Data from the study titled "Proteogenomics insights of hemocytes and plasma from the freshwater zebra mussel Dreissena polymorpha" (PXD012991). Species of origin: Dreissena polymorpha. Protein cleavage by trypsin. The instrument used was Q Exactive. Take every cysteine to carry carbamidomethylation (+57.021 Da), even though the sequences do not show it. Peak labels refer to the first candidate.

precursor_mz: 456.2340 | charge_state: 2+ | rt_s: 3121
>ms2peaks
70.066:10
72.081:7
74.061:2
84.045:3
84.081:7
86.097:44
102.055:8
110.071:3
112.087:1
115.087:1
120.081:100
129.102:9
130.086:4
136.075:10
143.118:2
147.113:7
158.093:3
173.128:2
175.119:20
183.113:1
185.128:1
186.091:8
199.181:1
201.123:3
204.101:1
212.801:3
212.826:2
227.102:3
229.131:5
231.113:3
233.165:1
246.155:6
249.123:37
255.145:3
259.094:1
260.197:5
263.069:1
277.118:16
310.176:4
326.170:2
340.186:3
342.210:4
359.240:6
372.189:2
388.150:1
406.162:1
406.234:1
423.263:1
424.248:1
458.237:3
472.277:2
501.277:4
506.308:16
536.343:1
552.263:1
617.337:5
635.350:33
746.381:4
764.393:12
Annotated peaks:
175.119 → y1 +R
246.155 → y2 +A
359.240 → y3 +L
506.308 → y4 +F
635.350 → y5 +E
764.393 → y6 +E
277.118 → b2 +FE
406.162 → b3 +E
158.093 → y1-NH3
229.131 → y2-NH3
342.210 → y3-NH3
617.337 → y5-H2O
746.381 → y6-H2O
388.150 → b3-H2O
249.123 → a2
185.128 → int LA
259.094 → int EE
84.045 → Imm-E-H2O
86.097 → Imm-L/I
102.055 → Imm-E
112.087 → Imm-R-NH3
120.081 → Imm-F
Peptide matches:
1. FEEFLAR (99%)
PTMs: none
Elemental formula: C43H62N10O12
Calculated mass: 910.4549 Da
Share of listed intensity explained: 72%
Backbone bonds with an ion: 6 of 6
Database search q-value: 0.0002
Organism: Dreissena polymorpha
Measured neutral mass: 910.453 Da
Order taken from the database: none